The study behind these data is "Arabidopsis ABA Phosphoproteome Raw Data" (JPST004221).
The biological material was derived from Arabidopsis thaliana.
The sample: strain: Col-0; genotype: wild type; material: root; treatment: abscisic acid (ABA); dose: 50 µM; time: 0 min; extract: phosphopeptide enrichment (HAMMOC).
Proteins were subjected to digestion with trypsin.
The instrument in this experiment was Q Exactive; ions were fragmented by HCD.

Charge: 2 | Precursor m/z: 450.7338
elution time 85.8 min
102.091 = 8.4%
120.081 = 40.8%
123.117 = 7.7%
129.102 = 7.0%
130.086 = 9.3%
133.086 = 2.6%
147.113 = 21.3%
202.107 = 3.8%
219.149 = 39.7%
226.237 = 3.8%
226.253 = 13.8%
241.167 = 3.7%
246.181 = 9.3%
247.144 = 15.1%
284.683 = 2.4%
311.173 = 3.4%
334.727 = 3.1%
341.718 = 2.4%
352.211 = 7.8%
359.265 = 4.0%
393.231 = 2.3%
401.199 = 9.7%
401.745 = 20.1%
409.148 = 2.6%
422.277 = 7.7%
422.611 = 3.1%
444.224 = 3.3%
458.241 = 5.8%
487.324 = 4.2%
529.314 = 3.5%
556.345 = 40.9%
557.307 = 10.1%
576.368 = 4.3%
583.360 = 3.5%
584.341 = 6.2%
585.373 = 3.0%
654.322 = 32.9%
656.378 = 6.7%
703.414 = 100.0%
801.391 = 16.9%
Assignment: VFS[Phospho]QLVK (99%)
Intensity explained: 81%
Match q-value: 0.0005
Measured neutral mass: 899.453 Da
Order not fixed by the main ion series: none
Ion assignments: immonium F at 120.081 | y1-H2O at 129.102 | y1-NH3 at 130.086 | y1 at 147.113 | a2 at 219.149 | y2 at 246.181 | b2 at 247.144 | y6-H3PO4^2 at 352.211 | y3 at 359.265 | y6^2 at 401.199 | parent-H3PO4^2 at 401.745 | int(S[Phospho]QL) at 409.148 | b4-H3PO4 at 444.224 | y4 at 487.324 | y5-H3PO4 at 556.345 | b5-H3PO4 at 557.307 | y5 at 654.322 | b6-H3PO4 at 656.378 | y6-H3PO4 at 703.414 | y6 at 801.391